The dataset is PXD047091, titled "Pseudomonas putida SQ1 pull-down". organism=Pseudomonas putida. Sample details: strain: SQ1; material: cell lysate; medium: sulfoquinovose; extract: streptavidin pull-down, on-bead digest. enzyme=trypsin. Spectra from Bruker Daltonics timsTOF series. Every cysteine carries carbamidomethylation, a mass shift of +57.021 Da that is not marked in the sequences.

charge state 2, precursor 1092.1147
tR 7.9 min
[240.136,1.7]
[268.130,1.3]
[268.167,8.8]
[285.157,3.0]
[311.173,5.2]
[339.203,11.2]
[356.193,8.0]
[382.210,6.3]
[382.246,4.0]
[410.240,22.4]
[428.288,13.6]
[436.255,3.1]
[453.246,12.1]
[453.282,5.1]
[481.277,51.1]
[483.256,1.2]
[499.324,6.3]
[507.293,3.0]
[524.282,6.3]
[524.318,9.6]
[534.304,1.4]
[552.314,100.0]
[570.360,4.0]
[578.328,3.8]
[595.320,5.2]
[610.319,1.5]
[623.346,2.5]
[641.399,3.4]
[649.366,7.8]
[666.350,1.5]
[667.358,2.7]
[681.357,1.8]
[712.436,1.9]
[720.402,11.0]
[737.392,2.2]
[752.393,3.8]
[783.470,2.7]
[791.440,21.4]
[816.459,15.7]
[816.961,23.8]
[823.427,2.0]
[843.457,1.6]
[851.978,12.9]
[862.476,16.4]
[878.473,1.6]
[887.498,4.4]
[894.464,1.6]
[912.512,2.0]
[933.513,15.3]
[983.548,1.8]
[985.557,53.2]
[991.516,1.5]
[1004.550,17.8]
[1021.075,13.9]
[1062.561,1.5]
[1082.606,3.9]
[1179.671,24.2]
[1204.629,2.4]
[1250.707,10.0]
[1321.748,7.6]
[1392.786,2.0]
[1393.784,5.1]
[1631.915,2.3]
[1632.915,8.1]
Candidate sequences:
* AAAPAAAPVAAAAPVAEAAAAAPALK (0.99)
Modifications: none
Molecular formula: C98H163N27O29
Bonds covered: 19 of 25
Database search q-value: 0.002
From protein: Biotin carboxyl carrier protein of acetyl-CoA carboxylase (ID616_03215, A0ABD7BEA7)
Location: 51-76
Taxon: Pseudomonas putida
Neutral mass: 2182.215 Da
Residues whose order the peaks leave open: P8-V9, P14-V15, P23-K26
Identified fragments:
int APV: 268.167
int AAAA: 285.157
b4: 311.173
int AAPV: 339.203
b5: 382.210
int PVAAA: 410.240
y4: 428.288
b6: 453.246
int PVAAAA: 481.277
y5: 499.324
int PAAAPV: 507.293
b7: 524.282
y6: 570.360
y7: 641.399
y8: 712.436
b9: 720.402
y9: 783.470
b10: 791.440
b11: 862.476
y10: 912.512
b12: 933.513
y11: 983.548
y23^2+: 985.557
b13: 1004.550
y24^2+: 1021.075
y13: 1179.671
y14: 1250.707
y15: 1321.748
y16: 1392.786